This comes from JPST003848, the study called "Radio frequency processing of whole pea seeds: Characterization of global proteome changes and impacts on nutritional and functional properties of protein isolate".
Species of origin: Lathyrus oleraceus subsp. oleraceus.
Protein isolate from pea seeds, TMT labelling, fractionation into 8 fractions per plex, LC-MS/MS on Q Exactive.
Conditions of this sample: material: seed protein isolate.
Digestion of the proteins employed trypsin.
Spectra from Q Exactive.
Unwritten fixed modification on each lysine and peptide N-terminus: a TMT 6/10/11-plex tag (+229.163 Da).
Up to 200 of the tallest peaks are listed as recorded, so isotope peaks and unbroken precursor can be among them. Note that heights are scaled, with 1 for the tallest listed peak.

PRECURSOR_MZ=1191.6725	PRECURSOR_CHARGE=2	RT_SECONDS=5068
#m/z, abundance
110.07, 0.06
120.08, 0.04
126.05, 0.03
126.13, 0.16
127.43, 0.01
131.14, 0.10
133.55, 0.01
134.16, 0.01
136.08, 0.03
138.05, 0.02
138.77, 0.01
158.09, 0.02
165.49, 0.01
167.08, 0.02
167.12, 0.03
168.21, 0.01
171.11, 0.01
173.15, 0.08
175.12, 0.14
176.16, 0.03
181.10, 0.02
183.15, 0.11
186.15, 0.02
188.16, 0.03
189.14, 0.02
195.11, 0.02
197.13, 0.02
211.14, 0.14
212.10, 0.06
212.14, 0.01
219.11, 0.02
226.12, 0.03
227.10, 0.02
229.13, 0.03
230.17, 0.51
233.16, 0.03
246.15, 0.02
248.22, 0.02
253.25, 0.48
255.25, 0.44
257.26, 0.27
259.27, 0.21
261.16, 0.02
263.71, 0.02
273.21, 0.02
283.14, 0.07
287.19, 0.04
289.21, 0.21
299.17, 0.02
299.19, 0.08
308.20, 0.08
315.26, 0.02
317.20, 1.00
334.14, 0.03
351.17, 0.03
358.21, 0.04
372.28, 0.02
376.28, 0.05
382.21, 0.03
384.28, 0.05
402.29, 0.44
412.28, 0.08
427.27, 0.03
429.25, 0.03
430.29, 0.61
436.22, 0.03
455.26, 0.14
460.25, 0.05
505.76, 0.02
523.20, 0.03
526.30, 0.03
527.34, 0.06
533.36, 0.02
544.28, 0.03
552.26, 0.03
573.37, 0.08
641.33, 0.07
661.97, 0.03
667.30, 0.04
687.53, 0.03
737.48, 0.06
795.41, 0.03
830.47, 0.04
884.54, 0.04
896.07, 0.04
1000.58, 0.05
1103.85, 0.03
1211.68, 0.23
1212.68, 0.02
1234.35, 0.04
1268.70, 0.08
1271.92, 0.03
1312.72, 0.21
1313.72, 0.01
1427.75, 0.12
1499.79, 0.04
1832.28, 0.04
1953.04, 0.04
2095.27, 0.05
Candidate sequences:
1. SLPPLFADTPNAVQELTIAR, confident
Mods: only the fixed ones
Elemental formula: C105[13C]4H177N26[15N]O32
Cleavages seen: 14 of 19
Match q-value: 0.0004
From protein: 26S proteasome non-ATPase regulatory subunit 8 A (KIW84_060552, A0A9D5A2Z4)
Position in protein: 43-62
Species: Pisum sativum
Ion assignments:
b_1: 317.20
b_2: 430.29
cleaved tag: 230.17
a_2: 402.29
y_11: 1211.68
a_1: 289.21
y_12: 1312.72
tag reporter: 126.13
int. LP: 211.14
int. PPLF: 455.26
y_1: 175.12
y_13: 1427.75
int. LP-CO: 183.15
tag reporter: 131.14
int. LPP: 308.20
b_2-H2O: 412.28
b_10: 1268.70
y_5: 573.37
int. PNA: 283.14
int. PPLFAD: 641.33
int. PN: 212.10
b_3: 527.34
b_5: 737.48
y_9: 1000.58
int. PLF: 358.21
y_18: 1953.04
F immonium: 120.08
y_7: 830.47
b_6: 884.54
int. PPLFA: 526.30
y_2-NH3: 229.13
int. PP-CO: 167.12
int. PNAV: 382.21
int. FAD: 334.14
int. PLFA: 429.25
int. PLFAD: 544.28
int. LF-CO: 233.16
y_11 13C: 1212.68
int. PP: 195.11
y_1-NH3: 158.09
y_2: 246.15
int. LF: 261.16
int. FA: 219.11
int. AV: 171.11
y_12 13C: 1313.72